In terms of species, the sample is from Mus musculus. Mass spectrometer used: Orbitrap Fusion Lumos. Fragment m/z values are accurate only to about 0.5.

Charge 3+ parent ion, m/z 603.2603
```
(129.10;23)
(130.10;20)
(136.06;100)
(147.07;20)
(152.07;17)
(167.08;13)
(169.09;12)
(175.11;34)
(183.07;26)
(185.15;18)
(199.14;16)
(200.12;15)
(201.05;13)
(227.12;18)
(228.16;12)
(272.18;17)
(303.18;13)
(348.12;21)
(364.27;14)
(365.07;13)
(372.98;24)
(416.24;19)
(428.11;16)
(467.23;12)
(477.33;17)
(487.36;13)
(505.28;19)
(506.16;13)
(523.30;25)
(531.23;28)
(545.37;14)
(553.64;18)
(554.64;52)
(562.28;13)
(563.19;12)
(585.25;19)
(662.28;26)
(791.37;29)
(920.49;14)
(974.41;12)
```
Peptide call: QVQNGPS[+79.9663]PEEMDIQR, probability 99%
Molecular formula: C70H115N22O30PS
Backbone bonds with an ion: 6 of 14
Source protein: Ena/VASP-like protein (Evl, P70429)
Residues: 124-138
Neutral mass: 1806.759 Da
Residues the ladder does not order: Q1-P8
Peak assignments:
y2^2	152.07
y1	175.11
y2	303.18
y3	416.24
y4	531.23
y5	662.28
y7	920.49